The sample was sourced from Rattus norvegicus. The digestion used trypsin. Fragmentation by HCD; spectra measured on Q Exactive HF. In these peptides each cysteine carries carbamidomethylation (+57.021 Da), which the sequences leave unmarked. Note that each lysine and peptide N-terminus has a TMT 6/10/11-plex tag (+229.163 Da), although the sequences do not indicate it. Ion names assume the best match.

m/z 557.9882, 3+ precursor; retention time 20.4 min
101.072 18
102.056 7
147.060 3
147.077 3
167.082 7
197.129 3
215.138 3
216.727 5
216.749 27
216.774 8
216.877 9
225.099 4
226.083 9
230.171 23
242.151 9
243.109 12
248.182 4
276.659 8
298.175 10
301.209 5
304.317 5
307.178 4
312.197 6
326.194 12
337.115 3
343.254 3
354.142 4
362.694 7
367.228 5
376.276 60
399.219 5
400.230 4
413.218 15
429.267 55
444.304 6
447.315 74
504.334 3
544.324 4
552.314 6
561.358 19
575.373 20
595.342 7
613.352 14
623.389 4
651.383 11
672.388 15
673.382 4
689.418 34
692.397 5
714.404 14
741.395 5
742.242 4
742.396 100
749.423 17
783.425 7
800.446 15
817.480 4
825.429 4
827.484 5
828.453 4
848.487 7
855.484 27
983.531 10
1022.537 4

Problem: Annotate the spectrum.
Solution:
742.396	b5
447.315	y2
376.276	y1
429.267	b2
689.418	y4
855.484	b6
230.171	cleaved tag
575.373	y3
101.072	Imm-Q
800.446	y5-NH3
672.388	y4-NH3
714.404	a5
613.352	b4
243.109	QN internal
983.531	b7
242.151	IQ internal
102.056	Imm-E
595.342	b4-H2O
552.314	parent-NH3 3+
301.209	b1
827.484	a6
817.480	y5

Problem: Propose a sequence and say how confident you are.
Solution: AQPSEIQNQAK
Confidence: firm, 99%

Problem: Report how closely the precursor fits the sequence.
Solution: The error is +4.2 ppm relative to the theoretical m/z of 557.9859.

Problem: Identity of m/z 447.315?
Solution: Peak at m/z 447.315, assigned y2: the last 2 residues (AK), charge 1+.

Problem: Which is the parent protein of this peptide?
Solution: Apolipoprotein A-II (Apoa2, P04638), residues 52 to 62.

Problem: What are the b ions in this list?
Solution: b1, b2, b4, b5, b6 and b7.